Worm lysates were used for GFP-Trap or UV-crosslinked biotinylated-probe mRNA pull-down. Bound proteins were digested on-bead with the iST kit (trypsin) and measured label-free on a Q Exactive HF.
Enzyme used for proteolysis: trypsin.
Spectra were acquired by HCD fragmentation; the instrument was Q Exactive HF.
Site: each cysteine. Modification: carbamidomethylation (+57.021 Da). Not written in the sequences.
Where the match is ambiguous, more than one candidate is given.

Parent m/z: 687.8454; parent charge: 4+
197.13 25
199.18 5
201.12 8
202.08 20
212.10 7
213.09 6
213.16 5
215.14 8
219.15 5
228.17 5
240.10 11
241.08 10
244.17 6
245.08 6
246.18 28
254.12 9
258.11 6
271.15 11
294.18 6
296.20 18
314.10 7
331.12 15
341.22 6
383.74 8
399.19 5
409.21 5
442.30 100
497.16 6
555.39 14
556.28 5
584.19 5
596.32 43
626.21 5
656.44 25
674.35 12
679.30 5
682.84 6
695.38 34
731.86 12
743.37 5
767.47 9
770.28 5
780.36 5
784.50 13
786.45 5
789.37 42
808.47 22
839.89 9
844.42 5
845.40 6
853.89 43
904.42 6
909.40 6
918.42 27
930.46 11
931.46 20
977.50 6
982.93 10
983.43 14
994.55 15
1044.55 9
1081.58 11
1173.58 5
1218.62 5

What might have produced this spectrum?
NRPIDVIWSHEDDEEEQTIPVVK 0.99

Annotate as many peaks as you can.
  246.18 y2
  442.30 y4
  555.39 y5
  656.44 y6
  784.50 y7
  271.15 b2
  596.32 b5
  695.38 b6
  808.47 b7
  994.55 b8
  1081.58 b9
  674.35 b11++
  731.86 b12++
  789.37 b13++
  853.89 b14++
  918.42 b15++
  982.93 b16++
  228.17 y2-H2O
  767.47 y7-NH3
  383.74 y7-H2O++
  254.12 b2-NH3
  780.36 b13-H2O++
  909.40 b15-H2O++
  197.13 PV internal
  213.16 VI internal
  215.14 TI internal
  240.10 EQ-H2O internal
  245.08 ED internal
  258.11 EQ internal
  296.20 PVV internal
  497.16 HEDD internal
  983.43 b16++ isotope
Further peaks fit a co-eluting peptide: SNELSTSVFDFK, charge 2, m/z 687.33; its peaks: b2 202.08, y2 294.18, b3 331.12, y3 409.21, y4 556.28, y8 930.46